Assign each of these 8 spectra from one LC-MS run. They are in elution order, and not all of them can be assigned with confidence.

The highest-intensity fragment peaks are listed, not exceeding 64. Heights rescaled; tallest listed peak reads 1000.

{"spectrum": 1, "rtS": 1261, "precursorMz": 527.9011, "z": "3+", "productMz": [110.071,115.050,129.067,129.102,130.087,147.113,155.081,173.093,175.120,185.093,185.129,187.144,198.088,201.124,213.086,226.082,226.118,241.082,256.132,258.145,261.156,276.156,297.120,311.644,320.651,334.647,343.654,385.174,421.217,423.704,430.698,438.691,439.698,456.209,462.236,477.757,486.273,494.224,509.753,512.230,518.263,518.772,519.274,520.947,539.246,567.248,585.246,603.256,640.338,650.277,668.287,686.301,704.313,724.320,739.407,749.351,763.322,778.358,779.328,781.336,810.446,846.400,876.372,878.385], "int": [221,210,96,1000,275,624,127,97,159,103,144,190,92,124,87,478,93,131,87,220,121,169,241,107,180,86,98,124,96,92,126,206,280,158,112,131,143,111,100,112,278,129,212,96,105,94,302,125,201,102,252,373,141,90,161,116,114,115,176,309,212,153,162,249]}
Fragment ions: y1 147.11, y2 276.16, y3 494.22, y5 724.32, y6 781.34, y7 878.39, y7(2+) 439.70, b3(2+) 173.09, b5 603.26, b6 704.31, y1-H2O 129.10, y1-NH3 130.09, y2-H2O 258.15, y6-H2O 763.32, y7-H2O(2+) 430.70, b4-H2O 456.21, b5-H2O 585.25, b6-H2O 686.30, b6-H2O(2+) 343.65, int. ETPG 385.17
Peptide call: ESKEETPGTEW[+31.9898]EK (very likely, 85%)

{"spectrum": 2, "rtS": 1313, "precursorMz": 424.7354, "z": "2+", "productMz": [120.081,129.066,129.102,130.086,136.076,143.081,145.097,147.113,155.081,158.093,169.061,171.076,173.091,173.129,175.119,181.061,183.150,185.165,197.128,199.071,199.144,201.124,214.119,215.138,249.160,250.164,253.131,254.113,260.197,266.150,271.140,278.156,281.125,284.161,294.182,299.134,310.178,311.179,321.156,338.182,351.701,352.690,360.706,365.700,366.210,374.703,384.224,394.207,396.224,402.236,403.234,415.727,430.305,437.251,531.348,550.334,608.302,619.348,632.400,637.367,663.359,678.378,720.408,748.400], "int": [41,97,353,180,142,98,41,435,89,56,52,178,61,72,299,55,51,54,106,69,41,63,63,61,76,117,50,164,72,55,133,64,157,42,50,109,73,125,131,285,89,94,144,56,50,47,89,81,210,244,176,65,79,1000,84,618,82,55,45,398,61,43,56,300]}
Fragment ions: y1 175.12, y2 338.18, y3 437.25, y4 550.33, y5 637.37, y6 720.41, y6(2+) 360.71, y7(2+) 396.22, b2 129.07, b4 299.13, y1-NH3 158.09, y2-NH3 321.16, y5-H2O(2+) 310.18, y6-H2O(2+) 351.70, b4-H2O 281.13, b5-H2O 394.21, a4 271.14, precursor-H2O(2+) 415.73, int. T[-18.0106]S-CO 143.08, int. AT[-18.0106] 155.08, int. T[-18.0106]S 171.08, int. SI-CO 173.13, int. SI 201.12, int. T[-18.0106]SI-H2O 266.15, int. T[-18.0106]SI 284.16, immonium Y 136.08
Peptide call: GAT[-18.0106]SIVYR (very likely, 90%)

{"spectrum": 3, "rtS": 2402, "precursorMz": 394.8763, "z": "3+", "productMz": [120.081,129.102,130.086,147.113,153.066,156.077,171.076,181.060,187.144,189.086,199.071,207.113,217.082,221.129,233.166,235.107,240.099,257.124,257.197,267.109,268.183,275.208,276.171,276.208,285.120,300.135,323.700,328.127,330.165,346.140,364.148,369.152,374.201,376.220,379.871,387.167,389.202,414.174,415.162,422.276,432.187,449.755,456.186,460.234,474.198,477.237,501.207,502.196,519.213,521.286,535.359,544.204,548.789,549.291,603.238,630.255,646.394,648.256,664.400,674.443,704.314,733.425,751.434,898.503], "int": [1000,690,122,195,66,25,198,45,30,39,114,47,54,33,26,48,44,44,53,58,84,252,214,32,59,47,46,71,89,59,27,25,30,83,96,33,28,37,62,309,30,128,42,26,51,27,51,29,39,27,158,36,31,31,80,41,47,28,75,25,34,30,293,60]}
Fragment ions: y1 147.11, y2 275.21, y3 422.28, y4 535.36, y4(2+) 268.18, y5 664.40, y6 751.43, y6(2+) 376.22, y7 898.50, y7(2+) 449.76, b3 285.12, b4 432.19, b5 519.21, b6 648.26, y1-H2O 129.10, y1-NH3 130.09, y2-H2O 257.20, y5-H2O 646.39, y5-H2O(2+) 323.70, y6-H2O 733.43, b3-H2O 267.11, b4-H2O 414.17, b4-NH3 415.16, b5-H2O 501.21, b5-NH3 502.20, b6-H2O 630.26, a3 257.12, precursor-NH3(3+) 389.20, int. ST[-18.0106]-H2O 153.07, int. ST[-18.0106] 171.08, int. SE-CO 189.09, int. SE-H2O 199.07, int. FS-CO 207.11, int. SE 217.08, int. FS 235.11, int. FK 276.17, int. SEL 330.17, int. FSE-H2O 346.14, int. FSE 364.15, immonium F 120.08
Peptide call: NST[-18.0106]FSELFKK (toss-up, 40%); NS[-18.0106]TFSELFKK (long shot, 25%); NS[-18.0106]TFSEIFKK (long shot, 25%)

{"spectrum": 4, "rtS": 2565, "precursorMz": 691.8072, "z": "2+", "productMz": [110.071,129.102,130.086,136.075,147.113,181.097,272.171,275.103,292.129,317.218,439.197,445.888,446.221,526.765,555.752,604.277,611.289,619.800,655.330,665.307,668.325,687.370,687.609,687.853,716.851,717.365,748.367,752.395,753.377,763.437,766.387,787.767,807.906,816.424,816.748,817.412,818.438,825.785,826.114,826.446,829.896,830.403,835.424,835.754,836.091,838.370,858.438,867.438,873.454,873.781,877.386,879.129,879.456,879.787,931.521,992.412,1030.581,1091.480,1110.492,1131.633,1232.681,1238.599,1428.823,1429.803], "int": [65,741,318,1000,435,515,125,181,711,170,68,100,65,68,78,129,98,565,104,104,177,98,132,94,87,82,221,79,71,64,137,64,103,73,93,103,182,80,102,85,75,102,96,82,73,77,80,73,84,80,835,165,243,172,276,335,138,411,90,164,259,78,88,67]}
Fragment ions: y1 147.11, y6 665.31, y8 877.39, y8(2+) 439.20, y9 992.41, y10 1091.48, b2 292.13, y1-H2O 129.10, y1-NH3 130.09, b2-NH3 275.10, immonium Y 136.08
Peptide call: YQVDPDAC[+57.0215]FS[-18.0106]AK (long shot, 35%)

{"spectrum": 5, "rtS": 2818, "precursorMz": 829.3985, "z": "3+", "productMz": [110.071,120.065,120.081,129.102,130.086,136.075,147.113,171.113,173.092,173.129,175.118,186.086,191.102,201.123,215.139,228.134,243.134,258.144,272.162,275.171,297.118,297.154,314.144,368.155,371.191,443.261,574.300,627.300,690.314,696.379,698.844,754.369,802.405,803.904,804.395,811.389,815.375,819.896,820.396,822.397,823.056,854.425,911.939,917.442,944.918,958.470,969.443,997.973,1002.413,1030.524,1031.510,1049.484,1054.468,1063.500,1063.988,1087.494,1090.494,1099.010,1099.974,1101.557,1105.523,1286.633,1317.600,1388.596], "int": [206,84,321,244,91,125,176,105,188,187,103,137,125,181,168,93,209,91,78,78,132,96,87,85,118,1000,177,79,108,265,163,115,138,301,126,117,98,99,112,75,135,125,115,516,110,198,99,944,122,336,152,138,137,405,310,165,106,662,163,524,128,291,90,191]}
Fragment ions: y1 120.07, y2 191.10, b3 228.13, b15(2+) 754.37, b16(2+) 803.90, b17(2+) 854.43, b18(2+) 911.94, b19(2+) 969.44, b20(2+) 997.97, b21(2+) 1063.50, b22(2+) 1099.01, y2-H2O 173.09, y3-H2O 272.16, b21-H2O(2+) 1054.47, b22-NH3(2+) 1090.49, int. GVT 258.14, immonium H 110.07
Peptide call: AGVLAGHDNRVSC[+57.0215]LGVTDDGMAVAT (very likely, 90%)

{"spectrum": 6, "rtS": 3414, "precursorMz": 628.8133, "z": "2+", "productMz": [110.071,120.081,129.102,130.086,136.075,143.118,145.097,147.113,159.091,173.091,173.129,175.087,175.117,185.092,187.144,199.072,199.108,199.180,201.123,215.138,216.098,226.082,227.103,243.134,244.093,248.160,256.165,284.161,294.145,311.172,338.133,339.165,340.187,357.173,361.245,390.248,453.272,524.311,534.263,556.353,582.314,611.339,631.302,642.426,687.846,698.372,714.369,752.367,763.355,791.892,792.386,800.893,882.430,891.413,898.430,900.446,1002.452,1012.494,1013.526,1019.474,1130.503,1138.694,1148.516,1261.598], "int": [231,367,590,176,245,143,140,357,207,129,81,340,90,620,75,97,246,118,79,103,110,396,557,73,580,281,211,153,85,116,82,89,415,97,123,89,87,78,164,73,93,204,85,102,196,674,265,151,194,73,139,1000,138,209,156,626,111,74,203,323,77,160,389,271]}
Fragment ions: y1 147.11, y2 248.16, y3 361.25, y4 524.31, y5 611.34, y6 698.37, y7 900.45, y8 1013.53, b2 244.09, b3 357.17, y1-H2O 129.10, y1-NH3 130.09, y7-H2O 882.43, b2-H2O 226.08, b3-H2O 339.17, a2 216.10, int. SSY 338.13, immonium Y 136.08, immonium W 159.09
Peptide call: ENLW[+15.9949]SSYLTK (likely, 75%)

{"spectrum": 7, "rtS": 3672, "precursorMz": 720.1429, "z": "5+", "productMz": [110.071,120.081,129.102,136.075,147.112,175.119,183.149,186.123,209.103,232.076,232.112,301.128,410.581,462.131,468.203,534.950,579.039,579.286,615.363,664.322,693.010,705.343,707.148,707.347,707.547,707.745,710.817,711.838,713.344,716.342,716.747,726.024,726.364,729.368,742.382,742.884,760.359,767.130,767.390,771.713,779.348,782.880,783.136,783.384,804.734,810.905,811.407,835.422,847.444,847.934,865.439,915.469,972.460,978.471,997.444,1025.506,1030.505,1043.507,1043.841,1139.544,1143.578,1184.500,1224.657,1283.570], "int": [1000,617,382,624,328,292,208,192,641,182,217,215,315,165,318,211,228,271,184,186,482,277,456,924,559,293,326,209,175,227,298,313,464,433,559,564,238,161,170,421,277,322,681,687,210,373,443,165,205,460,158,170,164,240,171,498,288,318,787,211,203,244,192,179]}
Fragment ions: y1 175.12, y10(2+) 615.36, y10(3+) 410.58, y13(3+) 534.95, y18(3+) 693.01, y19(3+) 726.02, y20(3+) 771.71, y21(3+) 804.73, y27(3+) 1043.51, b2 209.10, b4 468.20, b6 664.32, b7 779.35, b10 1184.50, b11 1283.57, b12(2+) 710.82, b13(2+) 760.36, b18(2+) 997.44, y18-NH3(2+) 1030.51, precursor-CH4SO(5+) 707.15, precursor-H2O(5+) 716.34, immonium H 110.07, immonium F 120.08, precursor-CH4SO(5+)+i 707.35, precursor-CH4SO(5+)+2i 707.55, precursor-CH4SO(5+)+3i 707.75, y19(3+)+i 726.36, y27(3+)+i 1043.84
Peptide call: HAC[+57.0215]VPVDFEEVHVSSNADEEDIRNAIM[+15.9949]AIRR isolated at M+1 (long shot, 35%); HAC[+57.0215]VPVDFEEVHVSSN[+0.9840]ADEEDIRNAIM[+15.9949]AIRR (long shot, 25%); HAC[+57.0215]VPVDFEEVHVSSNADEEDIRN[+0.9840]AIM[+15.9949]AIRR (long shot, 15%)

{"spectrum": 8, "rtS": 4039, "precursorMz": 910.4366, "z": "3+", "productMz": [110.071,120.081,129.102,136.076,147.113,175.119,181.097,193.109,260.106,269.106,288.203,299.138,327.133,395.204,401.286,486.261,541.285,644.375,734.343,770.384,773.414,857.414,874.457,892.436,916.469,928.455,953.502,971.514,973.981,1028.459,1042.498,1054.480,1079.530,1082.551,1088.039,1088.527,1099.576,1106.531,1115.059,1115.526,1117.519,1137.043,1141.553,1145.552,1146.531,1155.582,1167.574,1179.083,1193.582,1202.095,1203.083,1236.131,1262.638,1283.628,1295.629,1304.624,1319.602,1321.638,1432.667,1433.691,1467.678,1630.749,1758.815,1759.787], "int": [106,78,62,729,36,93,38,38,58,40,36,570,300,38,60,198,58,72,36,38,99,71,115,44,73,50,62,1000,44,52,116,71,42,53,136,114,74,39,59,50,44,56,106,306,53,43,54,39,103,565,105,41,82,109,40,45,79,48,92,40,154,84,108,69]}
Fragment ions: y1 175.12, y2 288.20, y3 401.29, y5 644.38, y6 773.41, y7 874.46, y8 971.51, y8(2+) 486.26, y9 1099.58, y10 1262.64, y16(2+) 916.47, y17(2+) 973.98, y19(2+) 1088.04, y20(2+) 1145.55, y21(2+) 1202.10, y22(2+) 1283.63, b2 327.13, b8 1054.48, b9 1167.57, b11 1295.63, b13 1467.68, b13(2+) 734.34, b14 1630.75, b15 1758.82, y8-H2O 953.50, y9-NH3 1082.55, y9-H2O(2+) 541.29, y19-NH3(2+) 1079.53, y20-NH3(2+) 1137.04, y21-NH3(2+) 1193.58, a2 299.14, immonium Y 136.08
Peptide call: YYLDS[+27.9949]LDRIGAGDYQPTEQDILR (very likely, 90%)

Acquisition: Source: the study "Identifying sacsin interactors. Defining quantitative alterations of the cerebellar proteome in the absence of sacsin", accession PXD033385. Species listed for the study: Homo sapiens and Mus musculus. Proteins were subjected to digestion with trypsin. The data were collected using HCD fragmentation.